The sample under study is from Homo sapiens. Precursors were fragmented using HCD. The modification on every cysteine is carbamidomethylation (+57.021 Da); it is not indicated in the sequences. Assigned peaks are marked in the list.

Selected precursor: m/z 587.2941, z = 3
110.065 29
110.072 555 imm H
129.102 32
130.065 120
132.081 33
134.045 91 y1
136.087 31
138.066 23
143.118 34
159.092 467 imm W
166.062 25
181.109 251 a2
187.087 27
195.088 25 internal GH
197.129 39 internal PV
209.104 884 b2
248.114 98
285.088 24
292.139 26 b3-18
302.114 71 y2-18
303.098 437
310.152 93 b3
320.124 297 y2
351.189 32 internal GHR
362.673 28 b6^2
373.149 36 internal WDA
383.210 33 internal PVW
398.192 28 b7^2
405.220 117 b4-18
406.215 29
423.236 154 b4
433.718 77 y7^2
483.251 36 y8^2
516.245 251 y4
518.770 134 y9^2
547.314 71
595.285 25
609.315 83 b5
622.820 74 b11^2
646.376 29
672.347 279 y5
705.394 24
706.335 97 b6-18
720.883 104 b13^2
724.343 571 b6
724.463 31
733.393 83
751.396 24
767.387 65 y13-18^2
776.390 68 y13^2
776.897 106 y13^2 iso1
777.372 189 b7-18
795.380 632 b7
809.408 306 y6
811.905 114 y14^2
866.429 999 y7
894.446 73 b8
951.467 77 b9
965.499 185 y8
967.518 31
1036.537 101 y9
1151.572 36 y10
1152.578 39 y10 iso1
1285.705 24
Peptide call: HATLWDAVGHRPVWD
Chance of being right: 99%
Other possibilities: none
Molecular formula: C81H114N24O21 | Precursor mass error: +0.8 ppm | Explained intensity: 86% | Cleavages seen: 13 of 14 | Organism: Homo sapiens | Residues whose order the peaks leave open: P12-V13